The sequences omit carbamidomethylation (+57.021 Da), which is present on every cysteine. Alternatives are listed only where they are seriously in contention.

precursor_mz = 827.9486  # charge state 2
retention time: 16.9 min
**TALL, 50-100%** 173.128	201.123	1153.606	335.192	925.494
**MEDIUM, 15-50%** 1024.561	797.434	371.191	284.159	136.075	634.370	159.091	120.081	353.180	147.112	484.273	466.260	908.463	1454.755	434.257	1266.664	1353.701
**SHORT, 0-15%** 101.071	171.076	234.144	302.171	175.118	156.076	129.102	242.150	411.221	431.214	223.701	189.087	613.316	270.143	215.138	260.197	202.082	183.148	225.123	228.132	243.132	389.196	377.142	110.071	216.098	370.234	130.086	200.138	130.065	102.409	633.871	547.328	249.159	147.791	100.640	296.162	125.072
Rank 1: SITSLEVQYSLVTSK
Confidence: confident
Molecular formula: C73H123N17O26 | Precursor mass error: +0.1 ppm | Cleavages seen: 12 of 14 | From protein: NACHT domain-containing protein (DDB_G0293032, Q54CE3) | Position in protein: 264-278 | Termini: one end was not made by the enzyme
Annotation:
101.071  imm(Q)
129.102  y_1-H2O
130.086  y_1-NH3
136.075  imm(Y)
147.112  y_1
171.076  int TS-H2O
173.128  a_2
189.087  int TS
200.138  int VQ-CO
201.123  b_2
215.138  int IT
225.123  int LE-H2O
228.132  int VQ
234.144  y_2
243.132  int LE
284.159  b_3-H2O
302.171  b_3
335.192  y_3
371.191  b_4-H2O
389.196  b_4
431.214  int TSLE
434.257  y_4
484.273  b_5-H2O
613.316  b_6-H2O
634.370  y_6
797.434  y_7
908.463  y_8-NH3
925.494  y_8
1024.561  y_9
1153.606  y_10
1266.664  y_11
1353.701  y_12
1454.755  y_13

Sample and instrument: The study's record names Dictyostelium discoideum and Salmonella enterica subsp. enterica serovar Typhimurium str. 14028S. Sample details: fraction: gel slice 2. Digestion of the proteins employed trypsin. Which instrument and fragmentation? Q Exactive and HCD.